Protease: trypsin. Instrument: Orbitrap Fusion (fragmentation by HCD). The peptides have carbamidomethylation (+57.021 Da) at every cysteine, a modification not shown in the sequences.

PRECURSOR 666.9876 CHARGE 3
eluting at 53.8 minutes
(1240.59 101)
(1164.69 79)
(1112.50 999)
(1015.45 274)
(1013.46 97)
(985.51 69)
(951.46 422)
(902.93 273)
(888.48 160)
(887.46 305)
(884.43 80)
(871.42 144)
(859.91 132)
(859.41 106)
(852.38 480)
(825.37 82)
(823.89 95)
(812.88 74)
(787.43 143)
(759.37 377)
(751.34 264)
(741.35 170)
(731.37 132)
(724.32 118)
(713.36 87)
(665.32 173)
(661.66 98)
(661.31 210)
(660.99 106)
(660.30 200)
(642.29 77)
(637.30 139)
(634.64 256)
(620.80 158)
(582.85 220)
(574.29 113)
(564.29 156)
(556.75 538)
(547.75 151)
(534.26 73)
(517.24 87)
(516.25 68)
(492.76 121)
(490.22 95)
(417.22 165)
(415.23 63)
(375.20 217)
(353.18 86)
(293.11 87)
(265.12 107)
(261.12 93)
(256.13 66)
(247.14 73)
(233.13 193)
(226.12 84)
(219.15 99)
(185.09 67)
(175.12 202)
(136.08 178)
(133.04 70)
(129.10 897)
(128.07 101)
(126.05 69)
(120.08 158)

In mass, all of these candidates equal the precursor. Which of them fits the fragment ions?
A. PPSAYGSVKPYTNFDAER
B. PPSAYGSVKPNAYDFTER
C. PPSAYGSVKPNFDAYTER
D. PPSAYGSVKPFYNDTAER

A
Match counts for b and y ions: 22 for A, 16 for B, 16 for C and 18 for D.

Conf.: 0.99
Explained peaks:
175.12  y1
375.20  y3
490.22  y4
751.34  y6
852.38  y7
1015.45  y8
1112.50  y9
556.75  y9++
1240.59  y10
620.80  y10++
823.89  y14++
859.41  y15++
902.93  y16++
951.46  y17++
634.64  y17+++
353.18  b4
516.25  b5
660.30  b7
759.37  b8
887.46  b9
492.76  b10++
574.29  b11++
812.88  b15++
547.75  y9-H2O++
642.29  b7-H2O
741.35  b8-H2O
731.37  a8
660.99  p-H2O+++
661.31  p-NH3+++
185.09  int PS
233.13  int PY-CO
256.13  int PSA
261.12  int PY
265.12  int YT
120.08  immonium F
136.08  immonium Y
859.91  y15++ isotope